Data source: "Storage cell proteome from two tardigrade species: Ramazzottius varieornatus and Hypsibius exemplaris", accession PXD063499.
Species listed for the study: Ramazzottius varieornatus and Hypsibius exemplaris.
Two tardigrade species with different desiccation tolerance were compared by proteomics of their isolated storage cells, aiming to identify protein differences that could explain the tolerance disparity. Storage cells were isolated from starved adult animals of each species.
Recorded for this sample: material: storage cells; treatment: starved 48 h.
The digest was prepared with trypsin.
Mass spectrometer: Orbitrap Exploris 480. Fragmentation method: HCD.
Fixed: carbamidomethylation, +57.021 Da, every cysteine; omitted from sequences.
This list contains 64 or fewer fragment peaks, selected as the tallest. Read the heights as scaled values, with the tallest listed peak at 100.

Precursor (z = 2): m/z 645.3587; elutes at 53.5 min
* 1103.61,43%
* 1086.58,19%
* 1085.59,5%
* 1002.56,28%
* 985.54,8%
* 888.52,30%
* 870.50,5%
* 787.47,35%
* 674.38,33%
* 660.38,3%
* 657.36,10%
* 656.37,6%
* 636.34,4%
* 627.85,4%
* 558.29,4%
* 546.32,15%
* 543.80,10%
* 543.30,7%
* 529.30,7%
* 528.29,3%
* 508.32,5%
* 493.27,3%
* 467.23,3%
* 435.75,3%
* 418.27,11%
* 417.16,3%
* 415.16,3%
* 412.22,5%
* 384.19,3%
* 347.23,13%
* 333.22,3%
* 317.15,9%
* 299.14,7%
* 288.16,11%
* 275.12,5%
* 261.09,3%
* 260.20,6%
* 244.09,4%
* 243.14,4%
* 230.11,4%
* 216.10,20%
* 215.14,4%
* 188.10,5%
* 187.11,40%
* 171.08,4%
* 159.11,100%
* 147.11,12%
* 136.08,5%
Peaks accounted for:
147.11 → y1
159.11 → a2
187.11 → b2
188.10 → TN-CO internal
215.14 → TL internal
216.10 → TN internal
260.20 → y2
288.16 → b3
299.14 → TNT-H2O internal
317.15 → TNT internal
347.23 → y3
418.27 → y4
435.75 → y8-H2O++
493.27 → y9-NH3++
529.30 → y5-NH3
543.30 → y10-H2O++
543.80 → y10-NH3++
546.32 → y5
656.37 → y6-H2O
657.36 → y6-NH3
674.38 → y6
787.47 → y7
870.50 → y8-H2O
888.52 → y8
985.54 → y9-NH3
1002.56 → y9
1085.59 → y10-H2O
1086.58 → y10-NH3
1103.61 → y10
Ranking:
#1 SVTNTLQQASLK	almost certain
PTMs: none
Molecular formula: C54H96N16O20
Explained intensity: 87%
Bond coverage: 10 of 11
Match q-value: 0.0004
Observed mass: 1288.703 Da
Order not shown by the fragments: S1-V2